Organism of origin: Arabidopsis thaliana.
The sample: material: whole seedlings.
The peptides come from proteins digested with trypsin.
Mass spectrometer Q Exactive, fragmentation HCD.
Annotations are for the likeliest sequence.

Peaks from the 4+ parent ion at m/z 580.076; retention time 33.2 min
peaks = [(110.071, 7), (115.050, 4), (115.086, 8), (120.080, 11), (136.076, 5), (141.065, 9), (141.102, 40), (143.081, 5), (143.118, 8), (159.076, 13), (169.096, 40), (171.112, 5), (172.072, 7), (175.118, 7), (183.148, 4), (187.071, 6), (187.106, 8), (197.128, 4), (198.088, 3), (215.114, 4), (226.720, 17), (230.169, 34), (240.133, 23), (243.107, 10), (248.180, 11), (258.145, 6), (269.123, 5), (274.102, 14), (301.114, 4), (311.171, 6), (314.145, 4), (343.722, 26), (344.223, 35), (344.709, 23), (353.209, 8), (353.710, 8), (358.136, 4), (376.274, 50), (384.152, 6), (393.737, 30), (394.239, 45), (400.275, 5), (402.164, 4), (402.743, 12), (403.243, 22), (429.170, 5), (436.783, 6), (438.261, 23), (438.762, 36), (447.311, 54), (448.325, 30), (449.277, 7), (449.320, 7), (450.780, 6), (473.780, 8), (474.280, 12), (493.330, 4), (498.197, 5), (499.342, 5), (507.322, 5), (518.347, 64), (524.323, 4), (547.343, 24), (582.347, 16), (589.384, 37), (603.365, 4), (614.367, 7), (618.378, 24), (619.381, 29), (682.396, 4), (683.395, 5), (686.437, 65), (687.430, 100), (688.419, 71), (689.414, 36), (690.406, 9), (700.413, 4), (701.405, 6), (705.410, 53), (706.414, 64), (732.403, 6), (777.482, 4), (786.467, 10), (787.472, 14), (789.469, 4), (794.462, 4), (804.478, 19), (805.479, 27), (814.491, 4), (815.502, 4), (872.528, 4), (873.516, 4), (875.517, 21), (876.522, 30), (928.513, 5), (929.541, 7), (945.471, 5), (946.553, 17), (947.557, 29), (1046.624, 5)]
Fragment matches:
376.274,y1
447.311,y2
518.347,y3
589.384,y4
686.437,y5
343.722,y5(2+)
814.491,y7
547.343,b3
618.378,b4
705.410,b5
804.478,b6
875.517,b7
946.553,b8
786.467,b6-H2O
172.072,int GGG
240.133,int APA
243.107,int AGGG
258.145,int VAS
274.102,int SAD
301.114,int DAGG
311.171,int APAA
120.080,imm. F
230.169,tag ion
Likeliest peptide: [TMT6plex]-FAVASVAAVSADAGGGAPAAAK[TMT6plex]
Estimated confidence: very high, 99%
Mods: a TMT 6/10/11-plex tag on the N-terminus and a TMT 6/10/11-plex tag on K22
Molecular formula: C97[13C]8H171N25[15N]2O31
Calculated monoisotopic mass: 2316.2843 Da
Matched intensity: 35%
Stretches of unproven order: F1-V3, V9-G15, G16-A17